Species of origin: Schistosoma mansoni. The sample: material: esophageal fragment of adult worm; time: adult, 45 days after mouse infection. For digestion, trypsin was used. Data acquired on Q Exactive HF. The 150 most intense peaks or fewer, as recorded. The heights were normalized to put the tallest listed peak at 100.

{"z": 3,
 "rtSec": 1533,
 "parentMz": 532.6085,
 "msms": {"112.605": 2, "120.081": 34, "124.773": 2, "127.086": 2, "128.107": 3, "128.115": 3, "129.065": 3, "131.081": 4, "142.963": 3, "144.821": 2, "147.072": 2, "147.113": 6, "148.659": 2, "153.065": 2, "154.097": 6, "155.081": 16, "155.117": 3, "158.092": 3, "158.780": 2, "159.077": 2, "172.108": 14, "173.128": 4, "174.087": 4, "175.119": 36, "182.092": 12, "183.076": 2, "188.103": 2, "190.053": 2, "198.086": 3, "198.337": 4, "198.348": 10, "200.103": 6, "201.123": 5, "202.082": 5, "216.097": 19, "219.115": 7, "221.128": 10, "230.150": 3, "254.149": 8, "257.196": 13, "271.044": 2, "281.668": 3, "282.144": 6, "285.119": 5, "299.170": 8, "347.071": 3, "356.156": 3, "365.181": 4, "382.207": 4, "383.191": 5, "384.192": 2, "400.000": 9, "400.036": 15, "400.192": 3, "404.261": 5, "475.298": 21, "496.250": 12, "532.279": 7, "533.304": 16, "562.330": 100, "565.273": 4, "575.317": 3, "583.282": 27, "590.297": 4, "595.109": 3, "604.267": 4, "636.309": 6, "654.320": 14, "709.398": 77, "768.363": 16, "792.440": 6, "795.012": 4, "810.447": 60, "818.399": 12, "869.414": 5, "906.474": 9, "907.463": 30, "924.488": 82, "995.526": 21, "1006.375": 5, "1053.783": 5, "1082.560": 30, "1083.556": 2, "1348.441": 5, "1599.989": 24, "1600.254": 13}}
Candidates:
- QAVTNSANTFSATKR: 99%
Modified residues: none; Elemental formula: C66H110N22O24; Precursor error: -1.7 ppm; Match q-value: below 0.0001; Protein: Putative heat shock protein 70 (Hsp70) (A0A3Q0KK62); Protein positions: 85-99; Taxon: Schistosoma mansoni; Observed mass: 1594.804 Da
Peak annotations: 120.081 immonium F | 131.081 internal SA-CO | 158.092 y1-NH3 | 159.077 internal SA | 172.108 a2 | 173.128 internal VT-CO | 174.087 internal NS-CO | 175.119 y1 | 182.092 b2-H2O | 183.076 b2-NH3 | 188.103 internal TN-CO | 198.086 internal TN-H2O | 200.103 b2 | 201.123 internal VT | 202.082 internal NS | 216.097 internal TN | 230.150 internal TK | 281.668 y5++ | 282.144 b3-NH3 | 299.170 b3 | 382.207 b4-H2O | 383.191 b4-NH3 | 384.192 b4-NH3 13C | 404.261 y3 | 475.298 y4 | 496.250 b5-H2O | 562.330 y5 | 583.282 b6-H2O | 654.320 b7-H2O | 709.398 y6 | 768.363 b8-H2O | 792.440 y7-H2O | 810.447 y7 | 869.414 b9-H2O | 906.474 y8-H2O | 907.463 y8-NH3 | 924.488 y8 | 995.526 y9 | 1082.560 y10 | 1083.556 y10 13C